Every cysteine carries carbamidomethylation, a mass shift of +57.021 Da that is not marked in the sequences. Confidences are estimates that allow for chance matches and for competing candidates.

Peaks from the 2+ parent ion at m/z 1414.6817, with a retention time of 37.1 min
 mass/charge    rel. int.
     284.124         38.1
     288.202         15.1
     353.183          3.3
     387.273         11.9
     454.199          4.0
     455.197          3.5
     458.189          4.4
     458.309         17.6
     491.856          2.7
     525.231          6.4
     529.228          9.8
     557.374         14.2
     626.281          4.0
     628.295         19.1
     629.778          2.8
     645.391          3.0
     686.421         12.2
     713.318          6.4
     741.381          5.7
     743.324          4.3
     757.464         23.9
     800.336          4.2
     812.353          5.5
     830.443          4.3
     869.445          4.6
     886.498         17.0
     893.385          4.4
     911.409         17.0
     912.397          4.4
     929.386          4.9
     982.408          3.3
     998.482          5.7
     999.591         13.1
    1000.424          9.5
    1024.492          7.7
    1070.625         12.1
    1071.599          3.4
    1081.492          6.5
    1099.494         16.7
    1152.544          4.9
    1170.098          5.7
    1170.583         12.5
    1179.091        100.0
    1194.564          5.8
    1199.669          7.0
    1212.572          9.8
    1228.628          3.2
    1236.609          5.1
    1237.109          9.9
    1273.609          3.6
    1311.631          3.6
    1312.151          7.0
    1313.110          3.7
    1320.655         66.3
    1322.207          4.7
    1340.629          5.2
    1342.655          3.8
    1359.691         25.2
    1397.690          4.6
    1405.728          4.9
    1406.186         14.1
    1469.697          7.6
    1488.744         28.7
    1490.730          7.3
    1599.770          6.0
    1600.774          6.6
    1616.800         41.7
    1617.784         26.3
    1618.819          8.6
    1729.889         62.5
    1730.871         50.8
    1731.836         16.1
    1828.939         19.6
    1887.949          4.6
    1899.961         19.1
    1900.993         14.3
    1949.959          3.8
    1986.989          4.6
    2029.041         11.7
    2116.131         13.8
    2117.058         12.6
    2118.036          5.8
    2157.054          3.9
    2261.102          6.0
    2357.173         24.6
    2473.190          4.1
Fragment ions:
  284.124 int(PAD)
  288.202 y2
  387.273 y3
  454.199 b5-H2O
  458.189 int(PGSSE)
  458.309 y4
  525.231 int(PADPGS)
  529.228 int(PGSSEA)
  557.374 y5
  626.281 b7
  686.421 y6
  713.318 b8
  757.464 y7
  800.336 b9
  886.498 y8
  929.386 b10
  982.408 b11-H2O
  999.591 y9
  1000.424 b11
  1070.625 y10
  1081.492 b12-H2O
  1099.494 b12
  1170.098 y22-H2O^2+
  1170.583 y22-NH3^2+
  1179.091 y22^2+
  1194.564 b13-H2O
  1199.669 y11
  1212.572 b13
  1236.609 y23^2+
  1237.109 y23^2+ isotope
  1311.631 y25-H2O^2+
  1312.151 y25-NH3^2+
  1320.655 y25^2+
  1340.629 b14
  1342.655 y12-NH3
  1359.691 y12
  1406.186 p-NH3^2+
  1469.697 b15
  1488.744 y13
  1599.770 y14-NH3
  1600.774 y14-NH3 isotope
  1616.800 y14
  1729.889 y15
  1828.939 y16
  1899.961 y17
  2029.041 y18
  2357.173 y22
Leading candidate: STPADPGSSEAVLQECEALEAEVAVLR, confident
PTMs: only the fixed ones | Precursor error: -2.0 ppm | Intensity explained: 71% | Backbone bonds with an ion: 22 of 26 | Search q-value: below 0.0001 | Protein: Uncharacterized protein (MXAN_0371, Q1DFC8) | Protein's organism: Myxococcus xanthus | Precursor neutral mass: 2827.349 Da | Order not fixed by the main ion series: S1-T2, P3-A4, P6-G7, L26-R27

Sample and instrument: The sample under study is from Myxococcus xanthus DK 1622. Conditions of this sample: strain: DK1622 background; material: cells. Enzymatic digestion was performed using trypsin. Mass spectrometer Orbitrap Exploris 480, fragmentation HCD.